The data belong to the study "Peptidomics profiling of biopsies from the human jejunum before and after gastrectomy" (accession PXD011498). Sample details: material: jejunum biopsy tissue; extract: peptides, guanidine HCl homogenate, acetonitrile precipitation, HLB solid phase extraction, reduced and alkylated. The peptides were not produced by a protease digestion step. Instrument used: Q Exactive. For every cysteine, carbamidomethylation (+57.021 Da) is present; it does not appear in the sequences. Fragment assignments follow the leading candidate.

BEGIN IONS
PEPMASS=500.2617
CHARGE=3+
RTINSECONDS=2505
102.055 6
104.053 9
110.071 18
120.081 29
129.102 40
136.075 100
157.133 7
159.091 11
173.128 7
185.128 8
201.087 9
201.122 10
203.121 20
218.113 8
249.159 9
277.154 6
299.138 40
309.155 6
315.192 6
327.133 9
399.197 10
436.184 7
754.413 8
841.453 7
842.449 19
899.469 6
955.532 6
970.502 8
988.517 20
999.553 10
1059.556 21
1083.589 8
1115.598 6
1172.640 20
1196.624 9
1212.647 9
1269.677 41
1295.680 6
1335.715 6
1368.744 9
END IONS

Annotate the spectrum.
218.113 is y2 +QA, 754.413 is y7, 841.453 is y8 +S, 988.517 is y9 +F, 1059.556 is y10 +A, 1172.640 is y11 +L, 327.133 is b2 +YY, 201.087 is y2-NH3, 970.502 is y9-H2O, 299.138 is a2, 157.133 is internal-LA-CO, 185.128 is internal-LA, 249.159 is internal-YL-CO, 277.154 is internal-YL, 110.071 is H immonium, 120.081 is F immonium, 136.075 is Y immonium

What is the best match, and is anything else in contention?
YYLAFSAKSHIQA
Est. probability: 99%

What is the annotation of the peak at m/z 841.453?
m/z: 841.453 | Ion: y8 | Description: the last 8 residues (SAKSHIQA), charge 1+

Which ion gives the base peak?
What appears at m/z 136.075 is Y immonium, namely the immonium ion of tyrosine.